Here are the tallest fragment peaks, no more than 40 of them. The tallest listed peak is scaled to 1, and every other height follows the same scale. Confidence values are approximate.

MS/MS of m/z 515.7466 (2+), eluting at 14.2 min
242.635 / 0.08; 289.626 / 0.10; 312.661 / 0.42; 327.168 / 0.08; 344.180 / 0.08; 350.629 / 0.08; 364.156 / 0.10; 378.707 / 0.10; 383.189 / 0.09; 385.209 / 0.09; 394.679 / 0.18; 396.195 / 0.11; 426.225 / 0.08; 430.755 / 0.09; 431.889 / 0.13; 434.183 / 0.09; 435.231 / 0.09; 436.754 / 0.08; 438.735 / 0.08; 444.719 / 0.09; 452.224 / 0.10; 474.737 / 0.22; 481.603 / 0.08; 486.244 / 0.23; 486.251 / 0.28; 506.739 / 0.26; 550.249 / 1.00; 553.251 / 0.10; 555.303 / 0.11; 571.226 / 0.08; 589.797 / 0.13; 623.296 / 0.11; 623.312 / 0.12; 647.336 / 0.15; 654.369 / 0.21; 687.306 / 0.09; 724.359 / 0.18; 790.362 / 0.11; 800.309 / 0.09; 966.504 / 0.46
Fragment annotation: y4 (550.249); y5 +H (687.306); y6^2 +T (394.679); b3 +ELT (344.180); y4-CH4SO (486.251); y5-CH4SO (623.312); y6-CH4SO (724.359); parent-H2O^2 (506.739)
Best hit: ELTHPMM(ox)R (low, 45%); else ELTHPM(ox)MR (low, 45%)
Positional isomers that this scan does not fully resolve.
Source protein: 3-oxoacyl-[acyl-carrier-protein] reductase (fabG, Q57EQ9) | Residues: 121-128 | Organism: Brucella abortus | Precursor neutral mass: 1029.479 Da

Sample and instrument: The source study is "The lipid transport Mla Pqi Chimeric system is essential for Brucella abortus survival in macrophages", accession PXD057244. Sampled organism(s): Brucella abortus. Experimental condition: material: cell lysate; extract: Strep-tag affinity pull-down of MpcA (MagStrep XT beads). Digestion was done with trypsin. Data acquired on timsTOF Pro.